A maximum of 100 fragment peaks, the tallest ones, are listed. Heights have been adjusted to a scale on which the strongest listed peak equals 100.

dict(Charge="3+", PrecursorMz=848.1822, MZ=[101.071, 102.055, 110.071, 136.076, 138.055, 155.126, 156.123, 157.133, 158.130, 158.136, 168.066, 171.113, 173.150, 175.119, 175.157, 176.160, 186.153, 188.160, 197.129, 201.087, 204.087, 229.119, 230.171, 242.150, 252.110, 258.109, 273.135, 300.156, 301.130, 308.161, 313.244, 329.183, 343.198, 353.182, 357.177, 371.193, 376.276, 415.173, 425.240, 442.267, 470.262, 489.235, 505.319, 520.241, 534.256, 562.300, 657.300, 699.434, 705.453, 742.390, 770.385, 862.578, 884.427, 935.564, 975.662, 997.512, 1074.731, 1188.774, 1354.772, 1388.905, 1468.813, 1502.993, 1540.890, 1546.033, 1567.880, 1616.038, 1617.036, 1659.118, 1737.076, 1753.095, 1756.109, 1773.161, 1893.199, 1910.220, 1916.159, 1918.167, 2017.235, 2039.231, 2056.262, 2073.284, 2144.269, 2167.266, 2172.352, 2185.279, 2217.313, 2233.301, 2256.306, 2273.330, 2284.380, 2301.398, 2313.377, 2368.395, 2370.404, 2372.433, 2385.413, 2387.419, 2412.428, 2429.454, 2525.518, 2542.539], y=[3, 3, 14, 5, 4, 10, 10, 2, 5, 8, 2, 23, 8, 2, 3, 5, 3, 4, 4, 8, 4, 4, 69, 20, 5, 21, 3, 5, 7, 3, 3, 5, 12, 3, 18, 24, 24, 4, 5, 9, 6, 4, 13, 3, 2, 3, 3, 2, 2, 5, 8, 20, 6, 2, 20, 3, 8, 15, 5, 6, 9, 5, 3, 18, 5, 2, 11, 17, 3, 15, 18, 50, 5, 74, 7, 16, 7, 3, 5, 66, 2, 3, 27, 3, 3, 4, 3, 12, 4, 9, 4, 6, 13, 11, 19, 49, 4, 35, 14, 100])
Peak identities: 376.276 y1, 505.319 y2, 862.578 y3, 975.662 y4, 1074.731 y5, 1188.774 y6, 1546.033 y7, 1659.118 y8, 1773.161 y9, 1910.220 y10, 2073.284 y11, 2172.352 y12, 2301.398 y13, 2372.433 y14, 2429.454 y15, 171.113 b2, 242.150 b3, 371.193 b4, 470.262 b5, 770.385 b7, 884.427 b8, 997.512 b9, 1354.772 b10, 1468.813 b11, 1567.880 b12, 2167.266 b15, 1893.199 y10-NH3, 2056.262 y11-NH3, 2284.380 y13-NH3, 2412.428 y15-NH3, 353.182 b4-H2O, 343.198 a4, 442.267 a5, 742.390 a7, 2542.539 precursor, 201.087 internal-AE, 229.119 internal-EV, 252.110 internal-HN, 258.109 internal-GAE, 273.135 internal-YH-CO, 300.156 internal-AEV, 301.130 internal-YH, 357.177 internal-GAEV, 415.173 internal-YHN, 699.434 internal-NLK[+229.1629]N, 102.055 E immonium, 110.071 H immonium, 136.076 Y immonium, 230.171 tag ion
Candidate peptides: {"IGAEVYHNLK[+229.1629]NVIK[+229.1629]EK[+229.1629]": "99%"}
Mods: a TMT 6/10/11-plex tag on K10, a TMT 6/10/11-plex tag on K14 and a TMT 6/10/11-plex tag on K16
Calculated monoisotopic mass: 2541.5251 Da
Share of listed intensity explained: 71%
Bond coverage: 15 of 15
From protein: Alpha-enolase (ENO1, P06733)
Protein positions: 184-199
Species: Homo sapiens
Order not shown by the fragments: none

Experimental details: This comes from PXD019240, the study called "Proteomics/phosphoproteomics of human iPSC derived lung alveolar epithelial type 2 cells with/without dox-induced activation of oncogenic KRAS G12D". Sample origin: Homo sapiens. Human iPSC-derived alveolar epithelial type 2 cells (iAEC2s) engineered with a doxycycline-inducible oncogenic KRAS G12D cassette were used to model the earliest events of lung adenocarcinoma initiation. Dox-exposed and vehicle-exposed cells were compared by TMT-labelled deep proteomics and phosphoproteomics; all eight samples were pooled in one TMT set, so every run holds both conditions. Sample conditions: strain: iPSC line with NKX2-1 GFP and SFTPC tdTomato reporters; material: iPSC-derived alveolar epithelial type 2 cells; genotype: doxycycline-inducible KRAS G12D in AAVS1; extract: whole proteome; tmt mix: doxycycline vs vehicle. Digest: trypsin. Note that the instrument was Q Exactive HF-X. Fragment m/z values are singly charged equivalents where a charge could be assigned, and as recorded otherwise.